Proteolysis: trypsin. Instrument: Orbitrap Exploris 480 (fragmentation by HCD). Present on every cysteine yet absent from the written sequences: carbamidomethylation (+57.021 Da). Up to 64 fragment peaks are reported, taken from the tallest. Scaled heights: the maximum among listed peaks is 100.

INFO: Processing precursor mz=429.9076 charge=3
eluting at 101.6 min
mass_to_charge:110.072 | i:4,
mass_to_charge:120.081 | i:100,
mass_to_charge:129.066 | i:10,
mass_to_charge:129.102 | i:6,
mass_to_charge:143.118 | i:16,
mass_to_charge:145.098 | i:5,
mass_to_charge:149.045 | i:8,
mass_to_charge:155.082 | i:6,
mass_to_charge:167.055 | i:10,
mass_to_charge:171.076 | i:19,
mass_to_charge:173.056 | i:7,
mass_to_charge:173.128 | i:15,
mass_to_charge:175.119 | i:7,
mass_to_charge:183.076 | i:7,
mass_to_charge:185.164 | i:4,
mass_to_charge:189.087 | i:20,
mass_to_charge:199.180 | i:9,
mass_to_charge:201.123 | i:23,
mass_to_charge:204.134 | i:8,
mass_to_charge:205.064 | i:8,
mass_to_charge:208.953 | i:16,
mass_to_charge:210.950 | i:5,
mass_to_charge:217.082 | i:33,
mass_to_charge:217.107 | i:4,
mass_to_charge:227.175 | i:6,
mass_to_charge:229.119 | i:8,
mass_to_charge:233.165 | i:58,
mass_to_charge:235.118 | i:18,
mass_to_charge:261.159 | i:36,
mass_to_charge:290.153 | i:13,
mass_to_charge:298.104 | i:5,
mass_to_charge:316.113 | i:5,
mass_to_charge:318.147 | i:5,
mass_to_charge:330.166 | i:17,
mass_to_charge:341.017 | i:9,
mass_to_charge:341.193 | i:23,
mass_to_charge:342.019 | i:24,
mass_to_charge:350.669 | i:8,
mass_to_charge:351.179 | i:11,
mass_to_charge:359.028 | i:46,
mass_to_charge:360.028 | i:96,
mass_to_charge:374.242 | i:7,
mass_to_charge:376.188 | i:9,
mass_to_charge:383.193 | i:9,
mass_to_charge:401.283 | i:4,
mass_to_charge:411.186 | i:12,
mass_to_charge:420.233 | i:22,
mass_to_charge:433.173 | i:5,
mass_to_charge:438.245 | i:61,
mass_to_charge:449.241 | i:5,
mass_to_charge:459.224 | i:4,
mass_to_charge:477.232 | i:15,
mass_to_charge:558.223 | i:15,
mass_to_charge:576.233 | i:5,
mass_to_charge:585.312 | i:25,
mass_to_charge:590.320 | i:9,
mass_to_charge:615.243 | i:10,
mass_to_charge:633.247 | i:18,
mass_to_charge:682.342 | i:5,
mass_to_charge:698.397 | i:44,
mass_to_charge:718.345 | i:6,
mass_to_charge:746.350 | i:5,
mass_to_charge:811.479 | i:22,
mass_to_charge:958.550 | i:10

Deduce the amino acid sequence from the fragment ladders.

Precursor m/z 429.9076, charge 3+, neutral mass 1286.701 Da.

In the y series, reading runs from the C-terminus and begins at water plus a proton (19.018):
y2 204.134: +185.116 = a gap that could be G + K
y3 341.193: +137.059 = H
y4 438.245: +97.052 = P
y5 585.312: +147.067 = F
y6 698.397: +113.085 = L/I
y7 811.479: +113.082 = L/I
y8 958.550: +147.071 = F
MH+ exceeds the last y ion by 329.16, corresponding to unidentified residues

b ladder, read from the N-terminal end, beginning with a proton (1.007):
b2 217.082: +216.075 = a gap that could be D + T, or E + S
b3 330.166: +113.084 = L/I
b4 477.232: +147.066 = F
b5 590.320: +113.088 = L/I

Reading, N- to C-terminus: [gap 216.075]LFLLFPH[gap 185.116] (unresolved stretches are given as masses). L is written for L/I.

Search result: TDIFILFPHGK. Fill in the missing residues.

216.075 = TD (calculated 216.075)
185.116 = GK (calculated 185.116)
The whole peptide comes to 1286.702 Da, against 1286.701 measured.

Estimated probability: 0.99
Ions assigned: 120.081 (imm(F)), 438.245 (y(4)+), 698.397 (y(6)+), 217.082 (b(2)+), 585.312 (y(5)+), 341.193 (y(3)+), 811.479 (y(7)+), 420.233 (y(4)-H2O+), 189.087 (a(2)+), 330.166 (b(3)+), 477.232 (b(4)+), 958.550 (y(8)+), 590.320 (b(5)+), 376.188 (internal DIF), 204.134 (y(2)+), 374.242 (internal IFI), 129.102 (y(1)-H2O+), 449.241 (a(4)+), 459.224 (b(4)-H2O+), 110.072 (imm(H))